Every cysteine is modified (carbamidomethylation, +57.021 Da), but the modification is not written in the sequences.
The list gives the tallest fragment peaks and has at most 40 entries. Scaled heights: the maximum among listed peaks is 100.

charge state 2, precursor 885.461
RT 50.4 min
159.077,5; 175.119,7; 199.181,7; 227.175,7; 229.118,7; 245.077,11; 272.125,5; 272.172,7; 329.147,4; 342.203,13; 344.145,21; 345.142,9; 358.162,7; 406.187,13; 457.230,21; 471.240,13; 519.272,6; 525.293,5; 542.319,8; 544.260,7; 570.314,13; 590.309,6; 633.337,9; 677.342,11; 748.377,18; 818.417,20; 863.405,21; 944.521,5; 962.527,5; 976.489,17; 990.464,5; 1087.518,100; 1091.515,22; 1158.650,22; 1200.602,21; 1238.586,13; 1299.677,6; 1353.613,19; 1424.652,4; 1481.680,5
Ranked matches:
* LLDEVLPGDGQPTYPR (confidence 0.99)
Elemental formula: C79H124N20O26
Calculated mass: 1768.8996 Da
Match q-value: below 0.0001
Protein match: Helicase (FRAAL0248, Q0RU19)
Neutral mass: 1768.907 Da
Order not shown by the fragments: G8-D9, G10-Q11, P12-Y14
Peaks accounted for:
159.077,5 "unknown"; 175.119,7 "y1"; 199.181,7 "a2"; 227.175,7 "b2"; 229.118,7 "LD internal"; 245.077,11 "DE internal"; 272.125,5 "unknown"; 272.172,7 "y2"; 329.147,4 "unknown"; 342.203,13 "b3"; 344.145,21 "DEV internal"; 345.142,9 "unknown"; 358.162,7 "LDE internal"; 406.187,13 "unknown"; 457.230,21 "LDEV internal"; 471.240,13 "b4"; 519.272,6 "unknown"; 525.293,5 "unknown"; 542.319,8 "a5"; 544.260,7 "y10²⁺"; 570.314,13 "b5"; 590.309,6 "unknown"; 633.337,9 "y5"; 677.342,11 "unknown"; 748.377,18 "unknown"; 818.417,20 "y7"; 863.405,21 "unknown"; 944.521,5 "unknown"; 962.527,5 "unknown"; 976.489,17 "unknown"; 990.464,5 "y9"; 1087.518,100 "y10"; 1091.515,22 "unknown"; 1158.650,22 "unknown"; 1200.602,21 "y11"; 1238.586,13 "unknown"; 1299.677,6 "y12"; 1353.613,19 "unknown"; 1424.652,4 "unknown"; 1481.680,5 "unknown"
Likely co-fragmented peptide: STTGADFDLDASAIACR [z=2] - y3 406.187, y4 519.272, y5 590.309, y6 677.342, y7 748.377, y8 863.405, y9 976.489, y10 1091.515, y11 1238.586, y12 1353.613, y13 1424.652, y14 1481.680

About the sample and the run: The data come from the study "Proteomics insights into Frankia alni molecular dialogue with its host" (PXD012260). The sample under study is from Frankia alni ACN14a. Experimental condition: strain: ACN14a. The peptides come from proteins digested with trypsin. Instrument = Q Exactive.